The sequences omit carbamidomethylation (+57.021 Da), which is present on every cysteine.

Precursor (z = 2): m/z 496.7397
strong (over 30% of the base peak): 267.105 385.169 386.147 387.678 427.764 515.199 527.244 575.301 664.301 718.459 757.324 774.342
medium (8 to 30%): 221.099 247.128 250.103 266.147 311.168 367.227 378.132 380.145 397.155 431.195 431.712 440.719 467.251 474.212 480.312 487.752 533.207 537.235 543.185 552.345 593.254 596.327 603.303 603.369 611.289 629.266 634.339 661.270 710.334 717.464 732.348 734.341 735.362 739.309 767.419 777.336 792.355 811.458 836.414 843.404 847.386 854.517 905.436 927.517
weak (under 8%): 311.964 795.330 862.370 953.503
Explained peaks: 527.24 [y4], 664.30 [y5 +H], 792.36 [y6 +Q], 905.44 [y7 +L], 603.30 [b5], 732.35 [b6 +E], 431.20 [b7²⁺ +E], 774.34 [y6-H2O], 387.68 [y6-H2O²⁺], 311.17 [b3-H2O], 575.30 [a5], 533.21 [internal HHEE]
Ranking:
- SLQHHEEL (0.99)
PTMs: none
Chemical formula: C42H65N13O15
Calculated mass: 991.4723 Da
Precursor mass error: -7.5 ppm
Explained intensity: 31%
Backbone bonds with an ion: 7 of 7
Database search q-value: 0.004
Protein: ATP-dependent 6-phosphofructokinase, platelet type (Pfkp, Q9WUA3)
Location: 777-784
Organism: Mus musculus
Neutral mass: 991.465 Da
Order not fixed by the main ion series: none

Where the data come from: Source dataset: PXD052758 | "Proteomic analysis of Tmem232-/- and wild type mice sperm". Sample source (organism): Mus musculus. Sample details: material: sperm from caudal epididymis; time: 8 weeks old; multiplexed genotypes: Tmem232 knockout and wild type. Proteolysis: trypsin. Source instrument: timsTOF Pro. The software merged each recognised isotope cluster into one peak at charge 1.